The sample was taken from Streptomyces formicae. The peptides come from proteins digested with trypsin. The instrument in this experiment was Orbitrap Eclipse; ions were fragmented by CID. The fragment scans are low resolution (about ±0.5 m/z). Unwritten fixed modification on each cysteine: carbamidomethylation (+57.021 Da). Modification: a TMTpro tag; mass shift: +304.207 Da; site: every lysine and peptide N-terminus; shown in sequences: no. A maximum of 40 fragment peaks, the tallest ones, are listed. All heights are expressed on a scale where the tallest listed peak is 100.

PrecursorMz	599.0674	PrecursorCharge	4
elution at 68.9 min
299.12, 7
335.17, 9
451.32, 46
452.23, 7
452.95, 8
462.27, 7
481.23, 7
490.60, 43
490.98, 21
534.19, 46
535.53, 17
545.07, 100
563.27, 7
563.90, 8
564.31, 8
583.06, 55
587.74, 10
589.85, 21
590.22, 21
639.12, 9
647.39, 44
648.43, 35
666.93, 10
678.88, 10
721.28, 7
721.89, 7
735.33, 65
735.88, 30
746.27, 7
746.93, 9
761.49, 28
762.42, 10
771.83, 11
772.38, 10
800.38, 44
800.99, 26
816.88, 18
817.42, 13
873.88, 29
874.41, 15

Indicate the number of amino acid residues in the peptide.
Peptide length = 16 residues.

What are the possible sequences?
- TGAIFGGEHSAHYYFK | firm

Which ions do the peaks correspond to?
451.32 = y1, 452.23 = y1 isotope, 452.95 = y8 3+, 490.60 = b12 3+, 534.19 = b3 or y11 3+, 545.07 = b13 3+, 583.06 = y12 3+, 587.74 = b9 2+, 647.39 = b4, 666.93 = b11 2+, 678.88 = y8 2+, 735.33 = b12 2+, 761.49 = y3, 762.42 = y3 isotope, 771.83 = y10 2+, 800.38 = y11 2+, 816.88 = b13 2+, 873.88 = y12 2+

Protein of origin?
Phosphomannomutase (KY5_3193c, A0A291Q924), residues 320 to 335.

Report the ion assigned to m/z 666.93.
The signal at m/z 666.93 corresponds to b11 2+, namely the first 11 residues (TGAIFGGEHSA), charge 2+.

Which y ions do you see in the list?
y1, y3, y8, y10, y11 and y12.